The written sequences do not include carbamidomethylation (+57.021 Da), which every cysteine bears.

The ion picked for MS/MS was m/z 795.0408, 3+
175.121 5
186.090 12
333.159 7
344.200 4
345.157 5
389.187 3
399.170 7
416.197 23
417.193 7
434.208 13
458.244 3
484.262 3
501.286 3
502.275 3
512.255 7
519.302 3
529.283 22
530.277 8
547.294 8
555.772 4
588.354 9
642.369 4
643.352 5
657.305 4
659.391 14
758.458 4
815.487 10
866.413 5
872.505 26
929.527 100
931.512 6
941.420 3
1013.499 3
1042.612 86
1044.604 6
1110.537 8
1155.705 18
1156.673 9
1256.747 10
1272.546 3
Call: DRAPEAWDYGQGFVNEEMIR - uncertain
Observed mass: 2382.101 Da
Assignments:
175.121 5 y1
186.090 12 unassigned
333.159 7 unassigned
344.200 4 unassigned
345.157 5 unassigned
389.187 3 unassigned
399.170 7 unassigned
416.197 23 unassigned
417.193 7 unassigned
434.208 13 unassigned
458.244 3 unassigned
484.262 3 unassigned
501.286 3 unassigned
502.275 3 unassigned
512.255 7 unassigned
519.302 3 unassigned
529.283 22 unassigned
530.277 8 y4-H2O
547.294 8 unassigned
555.772 4 unassigned
588.354 9 unassigned
642.369 4 unassigned
643.352 5 unassigned
657.305 4 unassigned
659.391 14 unassigned
758.458 4 unassigned
815.487 10 unassigned
866.413 5 unassigned
872.505 26 unassigned
929.527 100 unassigned
931.512 6 unassigned
941.420 3 b8
1013.499 3 unassigned
1042.612 86 unassigned
1044.604 6 unassigned
1110.537 8 unassigned
1155.705 18 unassigned
1156.673 9 unassigned
1256.747 10 unassigned
1272.546 3 b11-NH3

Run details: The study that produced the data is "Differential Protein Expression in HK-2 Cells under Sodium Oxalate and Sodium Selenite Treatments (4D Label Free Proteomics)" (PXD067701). Derived from Homo sapiens. Experimental condition: strain: HK-2; material: cells. Protease for the digest: trypsin. Spectra were acquired by HCD fragmentation; the instrument was Q Exactive.